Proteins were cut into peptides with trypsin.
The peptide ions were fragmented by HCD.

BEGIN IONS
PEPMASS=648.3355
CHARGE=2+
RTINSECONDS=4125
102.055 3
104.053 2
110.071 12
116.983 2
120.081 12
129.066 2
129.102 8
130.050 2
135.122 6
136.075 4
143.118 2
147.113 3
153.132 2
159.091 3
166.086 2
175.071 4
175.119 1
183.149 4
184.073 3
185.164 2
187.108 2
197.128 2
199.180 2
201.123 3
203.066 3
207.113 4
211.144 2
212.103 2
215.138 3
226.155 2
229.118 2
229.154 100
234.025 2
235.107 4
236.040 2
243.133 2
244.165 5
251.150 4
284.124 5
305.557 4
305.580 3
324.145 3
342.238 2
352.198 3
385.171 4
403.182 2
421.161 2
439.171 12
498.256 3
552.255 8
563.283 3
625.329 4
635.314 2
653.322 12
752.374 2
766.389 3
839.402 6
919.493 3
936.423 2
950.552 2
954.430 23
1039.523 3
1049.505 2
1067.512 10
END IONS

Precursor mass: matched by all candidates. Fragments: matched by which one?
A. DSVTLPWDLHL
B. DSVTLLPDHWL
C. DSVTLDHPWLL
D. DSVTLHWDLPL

D fits best. b and y ions with a match: 2 for A, 2 for B, 2 for C and 8 for D.

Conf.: near certain, 99%
Identified fragments: 110.071 = immonium H, 159.091 = immonium W, 175.071 = a2, 187.108 = SV internal, 197.128 = TL-H2O internal, 201.123 = VT internal, 203.066 = b2, 211.144 = y2-H2O, 215.138 = TL internal, 229.118 = DL internal, 229.154 = y2, 251.150 = LH internal, 284.124 = b3-H2O, 324.145 = HW internal, 342.238 = y3, 352.198 = TLH internal, 385.171 = b4-H2O, 403.182 = b4, 439.171 = HWD internal, 498.256 = b5-H2O, 552.255 = LHWD internal, 625.329 = y5-H2O, 635.314 = b6-H2O, 653.322 = b6, 839.402 = b7, 936.423 = b8-H2O, 954.430 = b8, 1039.523 = a9, 1049.505 = b9-H2O, 1067.512 = b9